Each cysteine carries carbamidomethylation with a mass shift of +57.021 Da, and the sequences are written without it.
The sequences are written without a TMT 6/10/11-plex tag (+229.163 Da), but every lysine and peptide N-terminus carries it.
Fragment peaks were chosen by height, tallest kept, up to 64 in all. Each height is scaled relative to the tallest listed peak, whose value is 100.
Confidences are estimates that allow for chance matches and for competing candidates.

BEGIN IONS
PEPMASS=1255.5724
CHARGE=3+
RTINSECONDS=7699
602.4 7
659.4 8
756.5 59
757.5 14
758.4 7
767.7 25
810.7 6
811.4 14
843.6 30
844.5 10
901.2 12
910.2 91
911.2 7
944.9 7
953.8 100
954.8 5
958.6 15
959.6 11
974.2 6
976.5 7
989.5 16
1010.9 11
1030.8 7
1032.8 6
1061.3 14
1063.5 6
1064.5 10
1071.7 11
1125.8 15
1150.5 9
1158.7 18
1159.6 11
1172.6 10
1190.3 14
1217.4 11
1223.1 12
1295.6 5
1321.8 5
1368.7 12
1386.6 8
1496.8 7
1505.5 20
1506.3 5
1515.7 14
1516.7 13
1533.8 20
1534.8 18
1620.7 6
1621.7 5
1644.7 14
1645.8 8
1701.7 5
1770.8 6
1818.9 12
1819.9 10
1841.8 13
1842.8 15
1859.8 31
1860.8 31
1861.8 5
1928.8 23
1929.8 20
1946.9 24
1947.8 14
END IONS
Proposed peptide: ALS(+79.97)EEM(+15.99)ADTLEEGSASPTSPDYSLDSPGPEK
Match confidence: 85%
Could also be: another sequence or form [15%]
PTMs: phosphorylation on S3 and oxidation on M6
Elemental formula: C150[13C]8H249N34[15N]2O65PS
Theoretical neutral mass: 3763.6953 Da
Explained intensity: 83%
Backbone bonds with an ion: 18 of 30
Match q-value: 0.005
Source protein: SAM and SH3 domain-containing protein 3 (SASH3, O75995)
Protein positions: 95-125
Taxon: Homo sapiens
Residues the ladder does not order: A1-D8, T9-L10, P17-T18, P20-D21, P29-K31
Annotated peaks: 602.4 is y3, 659.4 is y4, 756.5 is y5, 757.5 is y5 M+1, 767.7 is y12++, 843.6 is y6, 844.5 is y6 M+1, 901.2 is y15-H2O++, 910.2 is y15++, 953.8 is y16++, 958.6 is y7, 959.6 is y7 M+1, 974.2 is b16++, 989.5 is y17++, 1032.8 is y18++, 1061.3 is y19++, 1071.7 is y8, 1125.8 is y20++, 1158.7 is y9, 1159.6 is y9 M+1, 1172.6 is b8, 1190.3 is y21++, 1321.8 is y10, 1368.7 is b10-H2O, 1386.6 is b10, 1505.5 is b26++, 1515.7 is b11, 1516.7 is b11 M+1, 1533.8 is y12, 1534.8 is y12 M+1, 1620.7 is y13, 1644.7 is b12, 1645.8 is b12 M+1, 1701.7 is b13, 1770.8 is b14-H2O, 1818.9 is y15, 1819.9 is y15 M+1, 1859.8 is b15, 1860.8 is b15 M+1, 1928.8 is b16-H2O, 1929.8 is b16-H2O M+1, 1946.9 is b16, 1947.8 is b16 M+1

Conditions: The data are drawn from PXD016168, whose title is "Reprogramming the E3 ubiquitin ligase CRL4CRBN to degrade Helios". The biological material was derived from Homo sapiens. Recorded for this sample: run type: fraction series; strain: Jurkat; material: cells; health: T-cell acute lymphoblastic leukemia cell line; time: 4 hours; tmt channels: vehicle (DMSO) x3, ALV1 1 µM, ALV2 1 µM; fraction: 23. Digestion protease: trypsin. Peptides were fragmented with CID and the spectra were recorded on Orbitrap Fusion Lumos. Low-resolution MS/MS; allow 0.5 m/z on fragment masses.